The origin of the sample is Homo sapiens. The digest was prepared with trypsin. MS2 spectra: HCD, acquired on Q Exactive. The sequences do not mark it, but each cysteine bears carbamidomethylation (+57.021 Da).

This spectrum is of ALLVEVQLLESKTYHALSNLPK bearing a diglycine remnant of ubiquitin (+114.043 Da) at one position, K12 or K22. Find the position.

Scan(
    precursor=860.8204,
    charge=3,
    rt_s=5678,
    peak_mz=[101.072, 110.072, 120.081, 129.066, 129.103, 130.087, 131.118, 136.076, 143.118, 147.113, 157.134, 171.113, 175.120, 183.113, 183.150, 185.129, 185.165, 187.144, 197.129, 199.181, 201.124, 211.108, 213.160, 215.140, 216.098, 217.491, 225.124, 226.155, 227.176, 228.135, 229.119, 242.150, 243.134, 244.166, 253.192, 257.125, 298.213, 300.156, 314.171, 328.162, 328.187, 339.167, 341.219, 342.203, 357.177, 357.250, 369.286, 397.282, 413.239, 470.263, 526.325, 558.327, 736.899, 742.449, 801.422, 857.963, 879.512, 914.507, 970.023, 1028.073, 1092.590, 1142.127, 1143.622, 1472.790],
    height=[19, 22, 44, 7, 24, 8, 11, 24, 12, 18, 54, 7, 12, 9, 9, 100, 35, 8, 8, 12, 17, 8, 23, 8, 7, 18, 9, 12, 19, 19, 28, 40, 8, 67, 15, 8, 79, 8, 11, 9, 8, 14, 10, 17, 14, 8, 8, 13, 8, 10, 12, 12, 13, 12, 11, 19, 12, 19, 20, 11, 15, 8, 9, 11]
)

site: K12 | peptide: ALLVEVQLLESK[+114.0429]TYHALSNLPK. Localization to K12 is in line with y1 at 147.113, y2 at 244.166 and y5 at 558.327; localization to K22 is not.

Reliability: 99%
Assigned peaks: Imm-Q (101.07); Imm-H (110.07); y1-H2O (129.10); y1-NH3 (130.09); Imm-Y (136.08); y1 (147.11); a2 (157.13); int. LS-H2O (183.11); b2 (185.13); int. LV-CO (185.17); int. LL-CO (199.18); int. LS (201.12); int. VE-H2O (211.11); int. LV (213.16); int. LE-CO (215.14); int. LE-H2O (225.12); y2-H2O (226.16); int. LL (227.18); int. VQ (228.14); int. VE (229.12); int. QL (242.15); int. LE (243.13); y2 (244.17); b3 (298.21); int. VEV (328.19); int. EVQ-H2O (339.17); int. VQL (341.22); int. LVE (342.20); int. EVQ (357.18); y3 (357.25); a4 (369.29); b4 (397.28); int. EVQL (470.26); b5 (526.33); y5 (558.33); y12^2 (736.90); y7 (742.45); y13^2 (801.42); y14^2 (857.96); y8 (879.51); y15^2 (914.51); y16-NH3^2 (970.02); y17^2 (1028.07); y18^2 (1092.59); y19^2 (1142.13); y10 (1143.62); y12 (1472.79)